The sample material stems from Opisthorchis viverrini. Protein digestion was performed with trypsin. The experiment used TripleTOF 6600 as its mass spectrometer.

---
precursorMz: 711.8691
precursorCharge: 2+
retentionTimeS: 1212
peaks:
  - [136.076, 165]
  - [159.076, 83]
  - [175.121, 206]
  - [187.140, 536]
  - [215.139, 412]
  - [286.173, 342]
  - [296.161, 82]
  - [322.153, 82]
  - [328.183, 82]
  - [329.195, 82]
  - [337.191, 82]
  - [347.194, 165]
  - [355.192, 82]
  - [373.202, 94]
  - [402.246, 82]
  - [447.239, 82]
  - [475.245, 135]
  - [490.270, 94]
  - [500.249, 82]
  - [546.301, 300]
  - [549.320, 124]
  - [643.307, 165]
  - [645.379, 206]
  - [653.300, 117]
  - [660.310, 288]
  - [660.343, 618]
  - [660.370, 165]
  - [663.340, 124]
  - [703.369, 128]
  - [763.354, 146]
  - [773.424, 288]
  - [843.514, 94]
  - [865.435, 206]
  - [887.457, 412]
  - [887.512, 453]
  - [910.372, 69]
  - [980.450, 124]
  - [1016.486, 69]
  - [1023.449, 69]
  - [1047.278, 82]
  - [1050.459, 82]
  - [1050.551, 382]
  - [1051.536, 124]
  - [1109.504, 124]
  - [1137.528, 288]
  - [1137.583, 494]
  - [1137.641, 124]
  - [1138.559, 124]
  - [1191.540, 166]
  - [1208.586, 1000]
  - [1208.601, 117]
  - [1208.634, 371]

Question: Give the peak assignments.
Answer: y1 = 175.121, y5 = 546.301, y6 = 660.343, y7 = 773.424, y8 = 887.457, y9 = 1050.551, y10 = 1137.583, y11 = 1208.601, b2 = 215.139, b3 = 286.173, b4 = 373.202, y3-H2O = 329.195, y6-NH3 = 643.307, b4-H2O = 355.192, precursor-NH3^2+ = 703.369, internal-AS = 159.076, imm. Y = 136.076

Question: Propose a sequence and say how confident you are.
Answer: TLASYNLNAQTAR
Estimated probability: 99%

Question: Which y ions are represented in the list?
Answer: y1, y5, y6, y7, y8, y9, y10 and y11.

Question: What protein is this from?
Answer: Ubiquitin-like domain-containing protein (T265_05368, A0A074ZWD8), residues 27 to 39 (not unique: other genes encoding it, 1).